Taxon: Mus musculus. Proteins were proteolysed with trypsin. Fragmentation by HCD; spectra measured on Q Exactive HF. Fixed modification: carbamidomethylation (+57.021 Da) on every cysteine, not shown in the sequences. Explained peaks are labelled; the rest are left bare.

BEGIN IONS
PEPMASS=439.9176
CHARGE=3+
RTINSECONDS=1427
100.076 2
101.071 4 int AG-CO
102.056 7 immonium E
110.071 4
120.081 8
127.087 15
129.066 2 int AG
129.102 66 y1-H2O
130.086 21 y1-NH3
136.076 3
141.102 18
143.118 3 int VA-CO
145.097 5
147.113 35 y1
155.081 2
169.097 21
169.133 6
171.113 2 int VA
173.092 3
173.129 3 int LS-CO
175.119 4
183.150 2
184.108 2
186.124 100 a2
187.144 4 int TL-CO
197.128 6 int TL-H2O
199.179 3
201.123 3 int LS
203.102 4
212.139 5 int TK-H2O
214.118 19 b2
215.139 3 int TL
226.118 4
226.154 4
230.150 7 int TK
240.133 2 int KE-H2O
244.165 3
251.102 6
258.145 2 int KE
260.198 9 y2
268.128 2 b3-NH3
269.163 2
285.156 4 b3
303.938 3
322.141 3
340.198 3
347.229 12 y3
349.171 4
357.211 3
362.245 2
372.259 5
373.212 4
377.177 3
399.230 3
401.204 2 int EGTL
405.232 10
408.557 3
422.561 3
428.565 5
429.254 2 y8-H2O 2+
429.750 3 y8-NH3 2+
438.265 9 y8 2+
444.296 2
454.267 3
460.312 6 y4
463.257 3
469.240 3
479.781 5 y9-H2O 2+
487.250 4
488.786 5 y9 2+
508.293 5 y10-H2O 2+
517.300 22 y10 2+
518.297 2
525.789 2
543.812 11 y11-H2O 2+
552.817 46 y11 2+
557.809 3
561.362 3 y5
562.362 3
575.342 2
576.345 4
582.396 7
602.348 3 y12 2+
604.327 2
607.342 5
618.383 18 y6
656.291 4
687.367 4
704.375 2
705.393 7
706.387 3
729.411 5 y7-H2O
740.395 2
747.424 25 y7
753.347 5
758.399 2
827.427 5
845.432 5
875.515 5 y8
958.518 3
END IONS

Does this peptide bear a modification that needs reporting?
Negative.

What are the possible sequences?
1. NVAGTKEGTLSIK 99%

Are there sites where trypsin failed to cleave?
Yes: after K6 (1 in all).

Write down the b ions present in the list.
b2 and b3.

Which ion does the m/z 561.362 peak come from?
mz=561.362; ion=y5; description=the last 5 residues (TLSIK), charge 1+